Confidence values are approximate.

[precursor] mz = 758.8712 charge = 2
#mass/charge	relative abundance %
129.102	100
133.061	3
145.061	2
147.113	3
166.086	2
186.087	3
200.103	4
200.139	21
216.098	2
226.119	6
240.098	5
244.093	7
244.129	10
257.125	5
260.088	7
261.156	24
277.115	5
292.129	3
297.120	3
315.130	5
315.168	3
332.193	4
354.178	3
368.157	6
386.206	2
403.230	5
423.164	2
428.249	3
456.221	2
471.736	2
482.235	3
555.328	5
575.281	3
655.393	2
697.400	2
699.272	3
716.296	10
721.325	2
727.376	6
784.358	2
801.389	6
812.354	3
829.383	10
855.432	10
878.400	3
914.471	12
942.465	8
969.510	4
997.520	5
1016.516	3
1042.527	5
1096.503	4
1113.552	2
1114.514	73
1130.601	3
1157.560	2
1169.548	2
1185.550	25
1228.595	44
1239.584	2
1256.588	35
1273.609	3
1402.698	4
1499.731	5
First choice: SGDQGDRLIGDAAKN
Match confidence: very strong
Mods: none; Mass error: +0.1 ppm; Intensity explained: 60%; Bonds covered: 9 of 14; Source protein: Heat shock 70 kDa protein C (hsp-3, P27420); Position in protein: 74-88; Species: Caenorhabditis elegans
Peak annotations: y1 (133.061), y2 (261.156), y3 (332.193), y4 (403.230), y6 (575.281), b2 (145.061), b3 (260.088), b7 (716.296), b8 (829.383), b9 (942.465), b9 2+ (471.736), b11 (1114.514), b12 (1185.550), b13 (1256.588), y2-NH3 (244.129), y3-NH3 (315.168), y4-NH3 (386.206), b7-NH3 (699.272), b8-NH3 (812.354), b11-H2O (1096.503), a8 (801.389), a9 (914.471), a12 (1157.560), a13 (1228.595), int(QG) (186.087), int(AK) (200.139), int(DQ-CO) (216.098), int(DQ) (244.093), int(GDAA) (315.130)

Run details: Sampled organism(s): Caenorhabditis elegans. Sample conditions: strain: syp-4::ha(ie29); gfp::cosa-1(meIs8); genotype: HA-tagged SYP-4, GFP-tagged COSA-1; material: meiotic nuclei from germline; time: young adult (48 hours after L1); medium: peptone-enriched nematode growth medium with E. coli OP50; treatment: bait: anti-HA antibody (SYP-4::HA); extract: anti-HA immunoprecipitation, in-gel digestion. Digestion protease: chymotrypsin.